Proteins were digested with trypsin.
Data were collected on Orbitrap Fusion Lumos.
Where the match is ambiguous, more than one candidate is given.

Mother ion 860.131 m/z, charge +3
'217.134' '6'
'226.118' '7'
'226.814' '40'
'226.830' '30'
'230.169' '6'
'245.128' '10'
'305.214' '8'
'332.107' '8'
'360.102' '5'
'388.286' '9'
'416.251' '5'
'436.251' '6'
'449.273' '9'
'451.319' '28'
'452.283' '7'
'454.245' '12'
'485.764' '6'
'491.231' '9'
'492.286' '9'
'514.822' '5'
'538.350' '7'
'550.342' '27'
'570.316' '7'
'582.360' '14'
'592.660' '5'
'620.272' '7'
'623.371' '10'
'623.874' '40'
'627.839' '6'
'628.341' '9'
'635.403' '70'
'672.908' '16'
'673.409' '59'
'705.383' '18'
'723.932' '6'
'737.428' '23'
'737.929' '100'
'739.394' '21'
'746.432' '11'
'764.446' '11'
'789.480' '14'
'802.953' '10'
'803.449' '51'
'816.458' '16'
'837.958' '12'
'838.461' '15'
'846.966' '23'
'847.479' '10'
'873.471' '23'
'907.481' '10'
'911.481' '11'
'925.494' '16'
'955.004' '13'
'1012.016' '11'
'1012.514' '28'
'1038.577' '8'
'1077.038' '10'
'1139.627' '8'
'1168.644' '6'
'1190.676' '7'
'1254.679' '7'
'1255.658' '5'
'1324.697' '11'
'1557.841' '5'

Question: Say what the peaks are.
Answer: 305.21 is cleaved tag | 451.32 is y1 | 452.28 is b1 | 491.23 is internal-PFVM(ox) | 538.35 is y2 | 582.36 is a3 | 620.27 is internal-PFVM(ox)E | 627.84 is y8 2+ | 628.34 is y8 2+ iso1 | 635.40 is y3 | 739.39 is b4 | 746.43 is y4-H2O | 764.45 is y4 | 838.46 is b5 | 847.48 is y5-CH4SO | 907.48 is b6-H2O | 911.48 is y5 | 925.49 is b6 | 1038.58 is b7 | 1139.63 is b8 | 1190.68 is y8-CH4SO | 1254.68 is y8 | 1324.70 is b10

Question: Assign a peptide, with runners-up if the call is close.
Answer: {"(tmtpro)-FTGEVSLTGQPFVM(ox)EPSK(tmtpro)": 0.99}